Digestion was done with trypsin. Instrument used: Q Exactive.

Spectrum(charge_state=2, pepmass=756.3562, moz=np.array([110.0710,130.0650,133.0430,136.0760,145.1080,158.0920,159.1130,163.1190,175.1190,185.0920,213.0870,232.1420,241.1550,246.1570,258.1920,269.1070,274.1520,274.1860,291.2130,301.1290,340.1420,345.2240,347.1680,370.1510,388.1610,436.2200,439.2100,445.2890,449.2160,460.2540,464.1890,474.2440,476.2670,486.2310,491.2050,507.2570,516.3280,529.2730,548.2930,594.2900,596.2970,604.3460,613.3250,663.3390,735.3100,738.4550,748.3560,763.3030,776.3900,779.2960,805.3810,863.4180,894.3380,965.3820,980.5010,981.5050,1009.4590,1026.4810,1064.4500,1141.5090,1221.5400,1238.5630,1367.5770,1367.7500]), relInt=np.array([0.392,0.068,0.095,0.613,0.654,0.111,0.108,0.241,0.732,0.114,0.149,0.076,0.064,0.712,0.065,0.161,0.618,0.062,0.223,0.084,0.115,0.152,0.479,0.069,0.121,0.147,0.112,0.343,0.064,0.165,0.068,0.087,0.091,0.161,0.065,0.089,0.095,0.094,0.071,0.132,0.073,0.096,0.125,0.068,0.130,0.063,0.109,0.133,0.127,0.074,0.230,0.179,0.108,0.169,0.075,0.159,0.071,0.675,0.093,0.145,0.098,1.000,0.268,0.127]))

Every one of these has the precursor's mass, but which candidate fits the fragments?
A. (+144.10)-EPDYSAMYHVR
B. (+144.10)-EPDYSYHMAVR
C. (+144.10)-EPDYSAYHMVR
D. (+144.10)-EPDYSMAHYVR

B. How many b and y ions does each candidate match? 9 for A, 12 for B, 9 for C and 9 for D.

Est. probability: 0.99
Peaks accounted for:
1238.5630 y10
175.1190 y1
246.1570 a1
1026.4810 y8
145.1080 intact tag
274.1520 b1
136.0760 immonium Y
110.0710 immonium H
863.4180 y7
269.1070 int. HM
486.2310 b3
345.2240 y3
213.0870 int. PD
1141.5090 y9
763.3030 int. PDYSYH
776.3900 y6
613.3250 y5
388.1610 int. SYH
340.1420 int. HMA
185.0920 int. PD-CO
439.2100 int. HMAV
158.0920 y1-NH3
1221.5400 y10-NH3
476.2670 y4
301.1290 int. YH
596.2970 y5-NH3
1009.4590 y8-NH3
370.1510 int. SYH-H2O
274.1860 y2